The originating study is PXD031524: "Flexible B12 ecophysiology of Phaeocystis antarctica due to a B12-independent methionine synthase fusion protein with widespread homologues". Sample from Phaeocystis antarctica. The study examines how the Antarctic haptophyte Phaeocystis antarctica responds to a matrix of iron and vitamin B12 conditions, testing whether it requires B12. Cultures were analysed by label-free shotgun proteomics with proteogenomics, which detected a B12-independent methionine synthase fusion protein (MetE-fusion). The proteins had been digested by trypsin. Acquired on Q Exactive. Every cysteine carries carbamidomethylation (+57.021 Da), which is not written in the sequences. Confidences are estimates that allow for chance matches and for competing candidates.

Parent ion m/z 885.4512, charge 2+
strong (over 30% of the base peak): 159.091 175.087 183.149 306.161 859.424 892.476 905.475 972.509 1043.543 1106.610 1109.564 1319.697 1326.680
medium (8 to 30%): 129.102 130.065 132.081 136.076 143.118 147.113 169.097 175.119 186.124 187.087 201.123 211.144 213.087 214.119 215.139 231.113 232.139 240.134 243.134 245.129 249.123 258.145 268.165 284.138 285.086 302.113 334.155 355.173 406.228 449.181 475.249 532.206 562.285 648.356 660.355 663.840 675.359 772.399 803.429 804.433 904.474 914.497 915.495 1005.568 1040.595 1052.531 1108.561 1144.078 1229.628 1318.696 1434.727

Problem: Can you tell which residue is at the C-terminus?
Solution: R = arginine.

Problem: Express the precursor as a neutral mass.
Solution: First m/z − 1.00728, then × 2: 1768.888 Da.

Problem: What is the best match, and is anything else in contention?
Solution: GISWPWAISGGPLTDGR - 99%

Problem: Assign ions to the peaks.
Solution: 175.119 is y(1) | 232.139 is y(2) | 772.399 is y(8) | 859.424 is y(9) | 972.509 is y(10) | 1043.543 is y(11) | 1229.628 is y(12) | 1326.680 is y(13) | 663.840 is y(13)^2 | 258.145 is b(3) | 240.134 is b(3)-H2O | 143.118 is a(2) | 268.165 is internal GPL | 355.173 is internal PWA | 159.091 is imm W

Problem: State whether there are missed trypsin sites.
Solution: Count: 0.